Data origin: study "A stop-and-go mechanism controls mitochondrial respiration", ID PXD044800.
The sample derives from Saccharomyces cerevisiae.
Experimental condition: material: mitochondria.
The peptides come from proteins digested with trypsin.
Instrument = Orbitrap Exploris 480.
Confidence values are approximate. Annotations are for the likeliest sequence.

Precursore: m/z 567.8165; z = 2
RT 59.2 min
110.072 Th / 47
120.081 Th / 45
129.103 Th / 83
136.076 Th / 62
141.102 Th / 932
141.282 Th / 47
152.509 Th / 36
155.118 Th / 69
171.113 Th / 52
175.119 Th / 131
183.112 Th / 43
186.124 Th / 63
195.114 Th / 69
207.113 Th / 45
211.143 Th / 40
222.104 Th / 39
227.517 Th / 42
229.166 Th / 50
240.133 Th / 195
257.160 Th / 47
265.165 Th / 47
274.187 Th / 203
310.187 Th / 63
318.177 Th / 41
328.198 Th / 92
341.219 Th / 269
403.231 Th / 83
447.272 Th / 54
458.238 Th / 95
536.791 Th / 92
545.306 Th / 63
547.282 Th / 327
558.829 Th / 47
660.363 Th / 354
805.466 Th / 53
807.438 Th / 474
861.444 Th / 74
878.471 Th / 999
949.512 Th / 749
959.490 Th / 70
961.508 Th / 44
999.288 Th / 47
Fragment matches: 120.081 -> imm F, 171.113 -> internal LG, 175.119 -> y1, 229.166 -> a2, 240.133 -> b2-NH3, 257.160 -> b2, 274.187 -> y2, 310.187 -> b3-H2O, 328.198 -> b3, 403.231 -> y3, 458.238 -> b4-NH3, 547.282 -> y5, 660.363 -> y6, 807.438 -> y7, 861.444 -> b8, 878.471 -> y8, 949.512 -> y9
Top candidate: K(cam)AAFLGSEVR [0.45]; alternatively (cam)-KAAFLGSEVR [0.45]
These differ only in where the modification sits.
Protein: Cytochrome b-c1 complex subunit 1, mitochondrial (COR1, P07256) | Location: 241-250 | Protein's organism: Saccharomyces cerevisiae | Observed mass: 1133.618 Da